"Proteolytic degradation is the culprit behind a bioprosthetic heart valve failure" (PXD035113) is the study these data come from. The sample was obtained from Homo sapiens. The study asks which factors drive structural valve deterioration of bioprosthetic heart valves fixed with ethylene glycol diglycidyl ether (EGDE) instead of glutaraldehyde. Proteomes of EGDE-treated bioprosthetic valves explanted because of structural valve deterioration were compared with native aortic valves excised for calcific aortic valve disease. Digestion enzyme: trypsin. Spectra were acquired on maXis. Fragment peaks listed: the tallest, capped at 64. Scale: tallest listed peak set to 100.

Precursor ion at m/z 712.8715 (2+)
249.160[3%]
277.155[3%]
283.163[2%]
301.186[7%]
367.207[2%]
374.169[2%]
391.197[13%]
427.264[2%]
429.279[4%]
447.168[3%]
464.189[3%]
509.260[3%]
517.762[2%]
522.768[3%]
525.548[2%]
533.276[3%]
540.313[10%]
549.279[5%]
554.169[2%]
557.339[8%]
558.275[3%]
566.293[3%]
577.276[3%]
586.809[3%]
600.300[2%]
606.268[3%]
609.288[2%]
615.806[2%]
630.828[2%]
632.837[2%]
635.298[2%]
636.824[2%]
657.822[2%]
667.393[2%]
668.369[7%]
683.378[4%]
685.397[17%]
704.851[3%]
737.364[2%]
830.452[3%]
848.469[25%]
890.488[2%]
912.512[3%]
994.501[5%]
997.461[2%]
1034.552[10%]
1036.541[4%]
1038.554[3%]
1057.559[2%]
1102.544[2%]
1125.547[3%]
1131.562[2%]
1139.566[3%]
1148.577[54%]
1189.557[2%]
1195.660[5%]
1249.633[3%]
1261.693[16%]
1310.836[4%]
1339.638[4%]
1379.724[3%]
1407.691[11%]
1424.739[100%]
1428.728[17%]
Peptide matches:
1. YLNWYQQKPGK (99%)
Chemical formula: C68H97N17O17 | Calculated monoisotopic mass: 1423.7248 Da | Precursor error: +2.5 ppm | Explained intensity: 65% | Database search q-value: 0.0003 | Precursor neutral mass: 1423.728 Da | Stretches of unproven order: Y1-L2, P9-K11
Annotated peaks: 249.160 (a2); 277.155 (b2); 301.186 (y3); 374.169 (b3-NH3); 391.197 (b3); 429.279 (y4); 464.189 (int NWY); 509.260 (y8-NH3²⁺); 540.313 (y5-NH3); 549.279 (a4); 557.339 (y5); 577.276 (b4); 606.268 (int WYQQ); 668.369 (y6-NH3); 685.397 (y6); 848.469 (y7); 1034.552 (y8); 1131.562 (y9-NH3); 1148.577 (y9); 1424.739 (precursor)